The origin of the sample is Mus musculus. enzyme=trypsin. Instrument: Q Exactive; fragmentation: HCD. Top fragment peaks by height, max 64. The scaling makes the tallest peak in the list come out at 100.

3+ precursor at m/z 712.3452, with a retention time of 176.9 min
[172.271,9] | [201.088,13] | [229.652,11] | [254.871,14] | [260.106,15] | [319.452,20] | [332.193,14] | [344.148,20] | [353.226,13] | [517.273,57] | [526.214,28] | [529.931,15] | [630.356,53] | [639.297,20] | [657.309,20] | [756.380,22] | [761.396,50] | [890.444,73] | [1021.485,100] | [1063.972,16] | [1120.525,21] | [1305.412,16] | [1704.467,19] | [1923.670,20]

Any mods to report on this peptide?
No, nothing to report.

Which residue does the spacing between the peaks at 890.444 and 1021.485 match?
With a residue mass of 131.040, methionine (M) matches the gap of 131.041.

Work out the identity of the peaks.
{"y3 +NAK": 332.19, "y5 +NA": 517.27, "y6 +I": 630.36, "y7 +M": 761.40, "y8 +E": 890.44, "y9 +M": 1021.49, "b2 +EA": 201.09, "b6": 657.31, "b7 +V": 756.38, "b5-H2O": 526.21, "b6-H2O": 639.30, "MQ internal": 260.11, "LDD internal": 344.15}

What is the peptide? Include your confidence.
EALDDIVMQVMEMINANAK - near certain, 99%

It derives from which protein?
Chondroitin sulfate synthase 1 (Chsy1, Q6ZQ11), residues 402 to 420.

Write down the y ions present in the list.
y3, y5, y6, y7, y8 and y9.